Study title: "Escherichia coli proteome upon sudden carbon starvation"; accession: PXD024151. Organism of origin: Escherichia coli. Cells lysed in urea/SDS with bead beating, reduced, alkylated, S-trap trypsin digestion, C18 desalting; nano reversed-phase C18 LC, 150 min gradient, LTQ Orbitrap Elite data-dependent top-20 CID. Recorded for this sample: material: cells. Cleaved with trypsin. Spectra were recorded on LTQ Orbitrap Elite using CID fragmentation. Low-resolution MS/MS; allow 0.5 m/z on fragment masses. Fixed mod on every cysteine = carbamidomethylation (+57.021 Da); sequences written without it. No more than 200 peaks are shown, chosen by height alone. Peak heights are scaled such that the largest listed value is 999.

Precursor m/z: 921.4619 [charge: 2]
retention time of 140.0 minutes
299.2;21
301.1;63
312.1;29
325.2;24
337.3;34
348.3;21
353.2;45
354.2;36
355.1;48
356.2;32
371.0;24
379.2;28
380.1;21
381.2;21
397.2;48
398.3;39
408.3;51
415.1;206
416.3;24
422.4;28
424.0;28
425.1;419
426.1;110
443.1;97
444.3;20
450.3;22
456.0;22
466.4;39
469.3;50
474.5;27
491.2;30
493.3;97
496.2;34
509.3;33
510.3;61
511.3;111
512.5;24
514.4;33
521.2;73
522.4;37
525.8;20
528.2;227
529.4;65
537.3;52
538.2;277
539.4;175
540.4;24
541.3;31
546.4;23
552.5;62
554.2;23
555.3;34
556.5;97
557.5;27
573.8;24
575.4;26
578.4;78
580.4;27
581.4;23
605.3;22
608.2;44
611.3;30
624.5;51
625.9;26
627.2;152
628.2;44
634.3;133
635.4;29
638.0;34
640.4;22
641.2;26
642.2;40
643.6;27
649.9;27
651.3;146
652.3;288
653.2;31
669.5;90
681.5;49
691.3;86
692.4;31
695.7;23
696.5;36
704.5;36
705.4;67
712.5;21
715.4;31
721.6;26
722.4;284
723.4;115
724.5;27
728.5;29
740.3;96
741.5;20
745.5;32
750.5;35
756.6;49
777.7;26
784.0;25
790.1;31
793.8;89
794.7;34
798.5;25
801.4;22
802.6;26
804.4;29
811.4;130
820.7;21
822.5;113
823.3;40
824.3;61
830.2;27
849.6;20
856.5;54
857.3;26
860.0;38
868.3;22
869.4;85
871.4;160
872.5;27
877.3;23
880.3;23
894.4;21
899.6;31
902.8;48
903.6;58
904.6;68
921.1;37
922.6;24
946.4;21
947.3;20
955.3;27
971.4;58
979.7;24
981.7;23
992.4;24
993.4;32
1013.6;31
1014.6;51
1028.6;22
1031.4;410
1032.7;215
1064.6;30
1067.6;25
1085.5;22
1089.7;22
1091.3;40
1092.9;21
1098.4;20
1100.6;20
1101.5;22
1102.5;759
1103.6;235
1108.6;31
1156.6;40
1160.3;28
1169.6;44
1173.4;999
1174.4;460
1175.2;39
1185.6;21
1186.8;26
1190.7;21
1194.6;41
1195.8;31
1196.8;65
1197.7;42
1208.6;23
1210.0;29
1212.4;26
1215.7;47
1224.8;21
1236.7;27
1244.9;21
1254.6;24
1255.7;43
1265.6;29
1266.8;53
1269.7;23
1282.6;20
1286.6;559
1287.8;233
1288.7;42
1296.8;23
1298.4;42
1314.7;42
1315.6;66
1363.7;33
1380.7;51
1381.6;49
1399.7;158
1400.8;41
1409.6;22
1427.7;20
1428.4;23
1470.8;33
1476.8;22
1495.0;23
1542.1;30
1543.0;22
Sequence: SVANAIIAACDEVLNN[Ammonia-loss]GK
Assignment confidence: 55%
Also possible: SVANAIIAACDEVLN[Ammonia-loss]NGK (confidence 15%)
The site of the modification is ambiguous.
Annotation (first sequence): [(301.1, "y3+"), (355.1, "b4-NH3+"), (415.1, "y4+"), (425.1, "b5-H2O+"), (443.1, "b5+"), (444.3, "b5+ M+1"), (511.3, "y5-NH3+"), (512.5, "y5-NH3+ M+1"), (528.2, "y5+"), (529.4, "y5+ M+1"), (538.2, "b6-H2O+"), (627.2, "y6+"), (628.2, "y6+ M+1"), (651.3, "b7-H2O+"), (652.3, "b7-NH3+"), (653.2, "b7-NH3+ M+1"), (669.5, "b7+"), (691.3, "y13-H2O++"), (722.4, "b8-H2O+"), (740.3, "b8+"), (741.5, "b8+ M+1"), (811.4, "b9+"), (871.4, "y8+"), (872.5, "y8+ M+1"), (971.4, "b10+"), (1031.4, "y9+"), (1085.5, "y10-NH3+"), (1102.5, "y10+"), (1103.6, "y10+ M+1"), (1173.4, "y11+"), (1174.4, "y11+ M+1"), (1286.6, "y12+"), (1287.8, "y12+ M+1"), (1399.7, "y13+"), (1400.8, "y13+ M+1"), (1427.7, "b14+")]